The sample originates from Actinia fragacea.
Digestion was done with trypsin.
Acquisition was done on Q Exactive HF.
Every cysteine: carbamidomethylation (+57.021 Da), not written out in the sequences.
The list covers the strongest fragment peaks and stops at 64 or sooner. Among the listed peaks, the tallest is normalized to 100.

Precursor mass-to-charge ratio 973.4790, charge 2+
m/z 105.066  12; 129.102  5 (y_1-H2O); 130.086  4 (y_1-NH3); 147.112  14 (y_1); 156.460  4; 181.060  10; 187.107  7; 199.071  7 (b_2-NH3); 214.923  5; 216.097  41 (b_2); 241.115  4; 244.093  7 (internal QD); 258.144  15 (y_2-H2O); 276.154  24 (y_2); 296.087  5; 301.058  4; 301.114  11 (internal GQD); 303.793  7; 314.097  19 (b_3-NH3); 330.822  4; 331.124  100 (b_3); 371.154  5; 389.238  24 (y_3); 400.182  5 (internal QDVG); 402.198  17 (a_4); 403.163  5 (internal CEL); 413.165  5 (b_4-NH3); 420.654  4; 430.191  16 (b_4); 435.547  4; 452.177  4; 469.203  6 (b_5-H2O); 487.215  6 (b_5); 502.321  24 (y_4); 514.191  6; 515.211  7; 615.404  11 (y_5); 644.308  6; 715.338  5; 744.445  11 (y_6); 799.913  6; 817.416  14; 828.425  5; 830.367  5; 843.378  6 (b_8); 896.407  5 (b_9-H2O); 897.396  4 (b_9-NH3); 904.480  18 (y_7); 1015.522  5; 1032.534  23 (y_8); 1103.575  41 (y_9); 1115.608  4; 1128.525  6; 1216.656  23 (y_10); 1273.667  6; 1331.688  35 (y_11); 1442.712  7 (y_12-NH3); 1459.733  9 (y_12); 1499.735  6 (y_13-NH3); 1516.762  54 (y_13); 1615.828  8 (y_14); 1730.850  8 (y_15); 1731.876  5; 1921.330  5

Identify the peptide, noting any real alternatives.
SQDVGQDLAQCELLIEK
Probability: 0.99

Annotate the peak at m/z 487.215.
m/z 487.215 is b_5: the first 5 residues (SQDVG), charge 1+.

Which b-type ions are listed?
b2, b3, b4, b5 and b8.